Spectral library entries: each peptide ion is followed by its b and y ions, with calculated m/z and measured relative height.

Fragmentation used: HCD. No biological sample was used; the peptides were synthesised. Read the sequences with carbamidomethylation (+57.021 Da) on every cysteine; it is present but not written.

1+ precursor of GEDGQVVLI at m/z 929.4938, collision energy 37
<peaks>
(187.071 100) b2
(245.186 23) y2
(302.098 89) b3
(359.120 38) b4
(487.178 41) b5
(586.247 42) b6
(685.315 7) b7
</peaks>

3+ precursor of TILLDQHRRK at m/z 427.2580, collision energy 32
<peaks>
(215.139 9) b2
(303.214 1) y2
(362.720 21) y5 2+
(420.233 5) y6 2+
(476.775 15) y7 2+
(533.317 100) y8 2+
(589.859 6) y9 2+
</peaks>

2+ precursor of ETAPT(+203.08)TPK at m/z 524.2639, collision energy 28
<peaks>
(147.113 2) y1
(231.098 35) b2
(244.166 74) y2
(302.135 7) b3
(345.213 29) y3
(373.700 9) y5 2+
(649.340 3) y4
(746.393 100) y5
(817.430 75) y6
(918.478 6) y7
</peaks>

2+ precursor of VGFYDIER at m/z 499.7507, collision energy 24
<peaks>
(157.097 27) b2
(175.119 6) y1
(304.162 29) y2
(348.172 3) y5 2+
(417.246 15) y3
(421.706 54) y6 2+
(450.217 4) y7 2+
(467.229 3) b4
(532.273 61) y4
(582.256 3) b5
(695.336 90) y5
(842.404 46) y6
(899.426 100) y7
</peaks>

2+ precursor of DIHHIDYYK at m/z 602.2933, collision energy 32
<peaks>
(147.113 50) y1
(229.118 2) b2
(310.176 32) y2
(366.177 80) b3
(419.708 17) y6 2+
(447.709 8) b7 2+
(473.239 31) y3
(488.238 100) y7 2+
(503.236 35) b4
(529.241 11) b8 2+
(544.780 18) y8 2+
(588.266 22) y4
(616.320 16) b5
(701.350 30) y5
(731.347 38) b6
(838.409 71) y6
(894.410 29) b7
(975.468 13) y7
(1057.474 9) b8
</peaks>

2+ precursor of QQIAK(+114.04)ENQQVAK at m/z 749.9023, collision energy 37
<peaks>
(147.113 42) y1
(218.150 86) y2
(257.124 100) b2
(317.218 40) y3
(370.208 16) b3
(441.246 8) b4
(445.277 29) y4
(529.783 8) y8 2+
(573.336 18) y5
(687.378 60) y6
(816.421 93) y7
(926.469 9) b7
(1058.559 43) y8
(1129.596 72) y9
(1242.680 38) y10
</peaks>

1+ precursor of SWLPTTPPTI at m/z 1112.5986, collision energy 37
<peaks>
(233.150 10) y2
(274.119 25) b2
(330.202 35) y3
(387.203 3) b3
(427.255 100) y4
(528.303 2) y5
(726.403 1) y7
</peaks>

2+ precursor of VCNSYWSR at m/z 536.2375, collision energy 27
<peaks>
(175.119 3) y1
(260.106 38) b2
(262.151 8) y2
(374.149 3) b3
(448.230 12) y3
(461.181 3) b4
(486.703 31) y7 2+
(611.294 14) y4
(698.326 24) y5
(812.369 100) y6
(972.399 25) y7
</peaks>

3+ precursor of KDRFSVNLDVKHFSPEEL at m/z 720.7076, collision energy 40
<peaks>
(132.102 83) y1
(244.129 12) b2
(261.145 3) y2
(367.203 9) b6 2+
(390.187 5) y3
(400.230 19) b3
(424.225 14) b7 2+
(480.767 7) b8 2+
(487.240 14) y4
(538.280 28) b9 2+
(547.299 10) b4
(634.331 14) b5
(714.362 7) y12 2+
(720.391 24) b12 2+
(733.399 19) b6
(793.926 9) b13 2+
(837.442 7) b14 2+
(847.442 36) b7
(960.526 5) b8
(1075.553 100) b9
(1174.621 24) b10
(1302.716 17) b11
</peaks>

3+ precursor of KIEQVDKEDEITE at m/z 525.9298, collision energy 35
<peaks>
(148.060 100) y1
(242.186 6) b2
(249.108 66) y2
(371.229 8) b3
(485.764 4) b8 2+
(499.287 6) b4
(543.277 17) b9 2+
(598.356 13) b5
(607.799 20) b10 2+
(664.341 6) b11 2+
(713.383 20) b6
(714.864 1) b12 2+
(841.478 4) b7
(970.520 3) b8
(1085.547 3) b9
(1214.590 5) b10
</peaks>

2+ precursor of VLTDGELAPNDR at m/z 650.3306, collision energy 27
<peaks>
(175.119 9) y1
(213.160 57) b2
(290.146 1) y2
(314.207 12) b3
(404.189 2) y3
(429.234 6) b4
(486.256 2) b5
(501.242 100) y4
(544.254 11) y10 2+
(572.279 77) y5
(600.796 8) y11 2+
(615.298 13) b6
(685.363 58) y6
(728.383 8) b7
(799.420 7) b8
(814.405 14) y7
(871.427 44) y8
(986.454 42) y9
(1087.501 98) y10
(1200.585 4) y11
</peaks>

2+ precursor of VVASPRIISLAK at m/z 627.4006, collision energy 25
<peaks>
(147.113 88) y1
(199.144 60) b2
(218.150 67) y2
(270.181 17) b3
(331.234 13) y3
(357.213 9) b4
(418.266 20) y4
(449.298 6) y8 2+
(462.287 11) b9 2+
(492.814 17) y9 2+
(518.829 8) b10 2+
(528.332 50) y10 2+
(531.350 6) y5
(554.348 7) b11 2+
(577.866 36) y11 2+
(610.367 5) b6
(723.451 5) b7
(836.535 23) b8
(897.588 21) y8
(923.567 32) b9
(984.620 16) y9
(1036.651 73) b10
(1055.657 82) y10
(1107.688 100) b11
(1154.726 5) y11
</peaks>